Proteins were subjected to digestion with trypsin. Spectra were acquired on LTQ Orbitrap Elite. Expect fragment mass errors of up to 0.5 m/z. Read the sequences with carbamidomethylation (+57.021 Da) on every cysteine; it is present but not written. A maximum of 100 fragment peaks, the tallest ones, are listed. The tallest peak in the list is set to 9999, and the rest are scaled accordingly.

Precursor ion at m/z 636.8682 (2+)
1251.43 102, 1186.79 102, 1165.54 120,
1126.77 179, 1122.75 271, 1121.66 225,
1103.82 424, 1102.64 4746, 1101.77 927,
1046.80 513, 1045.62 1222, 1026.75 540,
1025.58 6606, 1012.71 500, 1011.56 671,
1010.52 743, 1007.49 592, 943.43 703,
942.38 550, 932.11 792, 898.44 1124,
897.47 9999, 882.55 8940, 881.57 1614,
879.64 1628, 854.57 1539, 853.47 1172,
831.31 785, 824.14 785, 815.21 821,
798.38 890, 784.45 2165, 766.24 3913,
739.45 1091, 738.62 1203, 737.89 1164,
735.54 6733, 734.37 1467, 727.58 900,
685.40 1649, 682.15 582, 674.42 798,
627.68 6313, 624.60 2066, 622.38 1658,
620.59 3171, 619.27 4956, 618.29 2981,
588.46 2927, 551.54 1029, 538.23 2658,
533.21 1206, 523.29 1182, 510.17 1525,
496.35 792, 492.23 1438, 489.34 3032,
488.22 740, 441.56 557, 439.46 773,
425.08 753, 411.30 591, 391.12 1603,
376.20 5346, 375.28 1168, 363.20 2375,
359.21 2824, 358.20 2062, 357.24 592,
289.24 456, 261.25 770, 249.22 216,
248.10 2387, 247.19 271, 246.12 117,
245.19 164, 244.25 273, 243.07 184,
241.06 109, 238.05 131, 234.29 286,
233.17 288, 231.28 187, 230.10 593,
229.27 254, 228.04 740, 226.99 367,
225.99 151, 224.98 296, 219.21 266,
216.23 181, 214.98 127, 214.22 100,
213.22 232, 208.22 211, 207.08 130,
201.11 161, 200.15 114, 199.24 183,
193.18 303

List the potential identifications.
GIGYFFVLQPK(+4.03)
Confidence in the match: 0.99
Competing matches: none

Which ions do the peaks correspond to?
228.04 [b3]; 230.10 [y2-H2O]; 248.10 [y2]; 358.20 [y3-H2O]; 359.21 [y3-NH3]; 363.20 [a4]; 376.20 [y3]; 391.12 [b4]; 489.34 [y4]; 523.29 [y8²⁺]; 538.23 [b5]; 588.46 [y5]; 627.68 [prec-H2O²⁺]; 685.40 [b6]; 735.54 [y6]; 784.45 [b7]; 882.55 [y7]; 897.47 [b8]; 898.44 [b8 isotope]; 1007.49 [b9-H2O]; 1025.58 [b9]; 1026.75 [b9 isotope]; 1045.62 [y8]; 1046.80 [y8 isotope]; 1102.64 [y9]; 1103.82 [y9 isotope]; 1122.75 [b10]

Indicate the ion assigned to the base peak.
The ion b8 gives the peak at m/z 897.47; it corresponds to the first 8 residues (GIGYFFVL), charge 1+.